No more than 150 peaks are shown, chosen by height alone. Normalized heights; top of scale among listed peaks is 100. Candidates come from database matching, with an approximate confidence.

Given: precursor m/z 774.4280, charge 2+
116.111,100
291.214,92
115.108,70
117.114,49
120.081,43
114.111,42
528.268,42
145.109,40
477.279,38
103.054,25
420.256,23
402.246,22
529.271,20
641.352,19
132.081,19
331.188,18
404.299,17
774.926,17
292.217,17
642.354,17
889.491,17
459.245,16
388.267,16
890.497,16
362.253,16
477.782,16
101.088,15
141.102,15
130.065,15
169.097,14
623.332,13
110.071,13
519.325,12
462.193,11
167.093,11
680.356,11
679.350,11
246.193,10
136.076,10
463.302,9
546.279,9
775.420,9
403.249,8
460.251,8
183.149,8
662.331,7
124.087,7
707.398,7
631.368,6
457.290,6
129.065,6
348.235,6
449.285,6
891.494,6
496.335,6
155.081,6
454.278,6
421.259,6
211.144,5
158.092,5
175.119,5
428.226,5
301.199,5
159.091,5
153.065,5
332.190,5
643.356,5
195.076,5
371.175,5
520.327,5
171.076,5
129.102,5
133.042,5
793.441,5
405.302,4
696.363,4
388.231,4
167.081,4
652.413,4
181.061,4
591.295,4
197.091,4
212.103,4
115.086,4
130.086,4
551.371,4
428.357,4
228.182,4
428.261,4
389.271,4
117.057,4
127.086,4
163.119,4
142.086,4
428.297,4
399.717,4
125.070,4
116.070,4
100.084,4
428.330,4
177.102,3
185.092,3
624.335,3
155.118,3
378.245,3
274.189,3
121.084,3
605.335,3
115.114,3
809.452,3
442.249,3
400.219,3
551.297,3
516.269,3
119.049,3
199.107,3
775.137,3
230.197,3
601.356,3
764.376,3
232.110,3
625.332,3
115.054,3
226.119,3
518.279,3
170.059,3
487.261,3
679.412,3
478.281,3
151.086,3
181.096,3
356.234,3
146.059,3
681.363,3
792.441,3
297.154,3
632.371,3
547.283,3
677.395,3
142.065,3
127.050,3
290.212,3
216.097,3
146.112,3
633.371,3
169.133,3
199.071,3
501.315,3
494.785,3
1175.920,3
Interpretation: (itraq4)-WQSIPLC(cam)VEK(itraq4)
Reliability: almost certain
Alternative assignments: -
Mods: an iTRAQ 4-plex tag on the N-terminus, carbamidomethylation on C7 and an iTRAQ 4-plex tag on K10; Elemental formula: C65[13C]6H114N16[15N]2O18S; Error: -0.4 ppm; Intensity explained: 51%; Cleavages seen: 9 of 9; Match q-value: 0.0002; Source protein: Complement factor H (CFH, P08603); Location: 858-867; Measured neutral mass: 1546.841 Da; Order not fixed by the main ion series: none
Annotation: 114.111: reporter ion | 115.108: reporter ion | 115.114: reporter ion | 116.111: reporter ion | 117.114: reporter ion | 133.042: imm C(cam) | 145.109: intact tag | 146.112: intact tag isotope | 159.091: imm W | 274.189: y1-17 | 291.214: y1 | 292.217: y1 isotope | 331.188: b1 | 332.190: b1 isotope | 371.175: PLC(cam) internal | 402.246: y2-18 | 403.249: y2-18 isotope | 420.256: y2 | 421.259: y2 isotope | 459.245: b2 | 460.251: b2 isotope | 501.315: y3-18 | 518.279: a3 | 519.325: y3 | 520.327: y3 isotope | 528.268: b3-18 | 529.271: b3-18 isotope | 546.279: b3 | 547.283: b3 isotope | 641.352: b4-18 | 642.354: b4-18 isotope | 643.356: b4-18 2nd isotope | 662.331: y4-17 | 679.350: y4 | 792.441: y5 | 889.491: y6 | 890.497: y6 isotope | 891.494: y6 2nd isotope

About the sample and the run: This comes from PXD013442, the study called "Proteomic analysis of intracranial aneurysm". Sampled organism(s): Homo sapiens. Experimental condition: material: brain vessel tissue; groups in itraq mix: control and three intracranial aneurysm subgroups (pooled). Proteolytic enzyme: trypsin. The instrument in this experiment was LTQ Orbitrap; ions were fragmented by HCD.